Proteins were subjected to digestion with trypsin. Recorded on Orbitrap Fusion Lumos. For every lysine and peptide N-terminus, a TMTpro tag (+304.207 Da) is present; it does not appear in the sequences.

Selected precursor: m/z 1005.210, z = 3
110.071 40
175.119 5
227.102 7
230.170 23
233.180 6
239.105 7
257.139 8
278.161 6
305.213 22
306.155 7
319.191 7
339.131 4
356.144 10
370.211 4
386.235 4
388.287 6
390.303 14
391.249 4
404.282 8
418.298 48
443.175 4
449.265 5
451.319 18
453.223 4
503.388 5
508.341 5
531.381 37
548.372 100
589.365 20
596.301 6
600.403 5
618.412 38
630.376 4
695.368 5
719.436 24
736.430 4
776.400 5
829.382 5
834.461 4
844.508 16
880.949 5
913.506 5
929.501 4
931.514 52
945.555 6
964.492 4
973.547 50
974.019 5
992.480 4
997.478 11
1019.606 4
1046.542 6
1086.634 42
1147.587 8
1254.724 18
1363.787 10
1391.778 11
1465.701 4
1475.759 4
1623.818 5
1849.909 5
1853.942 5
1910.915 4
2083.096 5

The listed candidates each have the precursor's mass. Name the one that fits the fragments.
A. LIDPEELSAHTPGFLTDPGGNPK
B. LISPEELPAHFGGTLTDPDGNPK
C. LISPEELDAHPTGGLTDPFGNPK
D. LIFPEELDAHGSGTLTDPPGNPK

Option B, LISPEELPAHFGGTLTDPDGNPK.

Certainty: 99%
Peaks accounted for:
m/z 548.372: y2
m/z 931.514: y6
m/z 973.547: b6
m/z 418.298: b1
m/z 1086.634: b7
m/z 110.071: H immonium
m/z 618.412: b3
m/z 531.381: b2
m/z 719.436: y4
m/z 305.213: cleaved tag
m/z 451.319: y1
m/z 1254.724: b9
m/z 844.508: b5
m/z 390.303: a1
m/z 1391.778: b10
m/z 356.144: internal PEE
m/z 1363.787: a10
m/z 1147.587: y8
m/z 306.155: internal PAH
m/z 227.102: internal PE
m/z 945.555: a6
m/z 1046.542: y7
m/z 503.388: a2
m/z 2083.096: b17
m/z 600.403: b3-18
m/z 913.506: y6-18
m/z 834.461: y5
m/z 1475.759: y12
m/z 964.492: y16^2
m/z 443.175: internal SPEE
m/z 453.223: internal PAHF